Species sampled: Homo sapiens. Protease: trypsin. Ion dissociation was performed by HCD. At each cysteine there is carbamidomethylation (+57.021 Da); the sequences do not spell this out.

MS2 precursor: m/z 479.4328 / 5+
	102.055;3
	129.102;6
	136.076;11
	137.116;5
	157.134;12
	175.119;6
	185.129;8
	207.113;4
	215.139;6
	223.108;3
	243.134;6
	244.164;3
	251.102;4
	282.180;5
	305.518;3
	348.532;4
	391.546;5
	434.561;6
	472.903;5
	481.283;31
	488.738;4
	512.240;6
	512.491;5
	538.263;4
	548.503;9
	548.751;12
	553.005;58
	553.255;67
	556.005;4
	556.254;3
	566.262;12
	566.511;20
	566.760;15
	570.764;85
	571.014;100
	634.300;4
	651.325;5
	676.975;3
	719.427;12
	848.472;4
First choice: IAYQRNDDDEEEAARERRR with an M+1 precursor
Certainty: tentative
Close rivals: IAYQRN(+0.98)DDDEEEAARERRR - doubtful; IAYQ(+0.98)RNDDDEEEAARERRR - doubtful
Source protein: Caldesmon (CALD1, Q05682) | Organism: Homo sapiens | Measured neutral mass: 2392.128 Da (M+1 peak)
Labelled peaks (top candidate):
E immonium	102.055
Y immonium	136.076
a2	157.134
y1	175.119
b2	185.129
y3 2+	244.164
y7 3+	305.518
y8 3+	348.532
y9 3+	391.546
y10 3+	434.561
y11 3+	472.903